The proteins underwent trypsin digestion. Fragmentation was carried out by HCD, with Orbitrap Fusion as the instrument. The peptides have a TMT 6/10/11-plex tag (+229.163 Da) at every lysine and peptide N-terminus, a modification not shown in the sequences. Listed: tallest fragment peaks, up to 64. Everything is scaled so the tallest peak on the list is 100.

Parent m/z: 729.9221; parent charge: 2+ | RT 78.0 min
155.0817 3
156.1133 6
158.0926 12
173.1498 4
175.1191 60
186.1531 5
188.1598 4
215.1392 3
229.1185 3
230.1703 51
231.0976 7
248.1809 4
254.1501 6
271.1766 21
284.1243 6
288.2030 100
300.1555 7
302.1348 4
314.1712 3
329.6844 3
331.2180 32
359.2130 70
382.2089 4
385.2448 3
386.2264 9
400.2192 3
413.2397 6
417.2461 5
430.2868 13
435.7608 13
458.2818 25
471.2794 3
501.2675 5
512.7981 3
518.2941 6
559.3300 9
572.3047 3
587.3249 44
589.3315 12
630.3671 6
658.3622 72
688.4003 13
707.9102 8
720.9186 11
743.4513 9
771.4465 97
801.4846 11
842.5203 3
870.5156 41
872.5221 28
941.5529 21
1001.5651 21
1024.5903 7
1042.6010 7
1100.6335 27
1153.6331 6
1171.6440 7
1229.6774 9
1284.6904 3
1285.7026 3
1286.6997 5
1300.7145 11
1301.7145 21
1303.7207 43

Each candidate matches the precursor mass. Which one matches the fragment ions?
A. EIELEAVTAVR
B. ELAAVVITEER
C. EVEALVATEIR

Result: C, EVEALVATEIR. How many b and y ions match? 3 for A, 3 for B and 19 for C.

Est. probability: 0.99
Labelled peaks: 175.12 = y1, 288.20 = y2, 417.25 = y3, 518.29 = y4, 589.33 = y5, 688.40 = y6, 801.48 = y7, 872.52 = y8, 1001.57 = y9, 1100.63 = y10, 359.21 = b1, 458.28 = b2, 587.32 = b3, 658.36 = b4, 771.45 = b5, 870.52 = b6, 941.55 = b7, 1042.60 = b8, 1171.64 = b9, 158.09 = y1-NH3, 271.18 = y2-NH3, 400.22 = y3-NH3, 501.27 = y4-NH3, 572.30 = y5-NH3, 1024.59 = b8-H2O, 1153.63 = b9-H2O, 331.22 = a1, 430.29 = a2, 559.33 = a3, 630.37 = a4, 743.45 = a5, 842.52 = a6, 720.92 = prec-H2O++, 229.12 = VE internal, 231.10 = TE internal, 284.12 = ATE-H2O internal, 300.16 = VEA internal, 302.13 = ATE internal, 314.17 = EAL internal, 385.24 = LVAT internal, 413.24 = VEAL internal, 230.17 = tag ion